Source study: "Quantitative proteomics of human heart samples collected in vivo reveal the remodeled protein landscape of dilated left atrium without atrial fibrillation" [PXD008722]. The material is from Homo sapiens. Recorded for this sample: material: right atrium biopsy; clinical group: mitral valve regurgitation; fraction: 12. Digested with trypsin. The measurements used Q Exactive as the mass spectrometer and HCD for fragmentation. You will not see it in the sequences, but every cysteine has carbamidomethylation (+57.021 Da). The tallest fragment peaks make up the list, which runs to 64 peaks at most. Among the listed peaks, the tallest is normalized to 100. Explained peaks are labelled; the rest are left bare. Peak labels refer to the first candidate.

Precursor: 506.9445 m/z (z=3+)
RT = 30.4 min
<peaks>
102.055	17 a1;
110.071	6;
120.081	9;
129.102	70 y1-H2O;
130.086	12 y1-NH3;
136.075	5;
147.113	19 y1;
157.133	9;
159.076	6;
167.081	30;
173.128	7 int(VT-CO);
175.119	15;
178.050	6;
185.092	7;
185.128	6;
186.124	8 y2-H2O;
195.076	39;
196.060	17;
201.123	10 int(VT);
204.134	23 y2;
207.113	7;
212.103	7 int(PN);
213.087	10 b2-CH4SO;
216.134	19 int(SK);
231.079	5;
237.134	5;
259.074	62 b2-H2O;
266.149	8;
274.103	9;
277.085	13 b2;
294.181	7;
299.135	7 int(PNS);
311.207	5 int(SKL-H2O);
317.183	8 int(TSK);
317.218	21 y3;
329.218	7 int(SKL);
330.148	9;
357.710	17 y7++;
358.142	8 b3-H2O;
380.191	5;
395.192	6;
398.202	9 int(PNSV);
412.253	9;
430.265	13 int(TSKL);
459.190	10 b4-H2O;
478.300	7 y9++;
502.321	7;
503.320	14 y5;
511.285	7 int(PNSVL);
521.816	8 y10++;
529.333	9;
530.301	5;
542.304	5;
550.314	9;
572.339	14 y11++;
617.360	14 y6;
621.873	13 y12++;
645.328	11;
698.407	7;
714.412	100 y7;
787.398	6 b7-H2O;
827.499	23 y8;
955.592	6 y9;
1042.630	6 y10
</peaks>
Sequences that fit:
#1 EM[+15.9949]VTSKLPNSVLGK (0.99)
PTMs: oxidation on M2 | Calculated monoisotopic mass: 1517.8123 Da | Precursor error: -0.4 ppm | Matched intensity: 69% | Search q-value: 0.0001 | Organism: Homo sapiens | Neutral mass: 1517.812 Da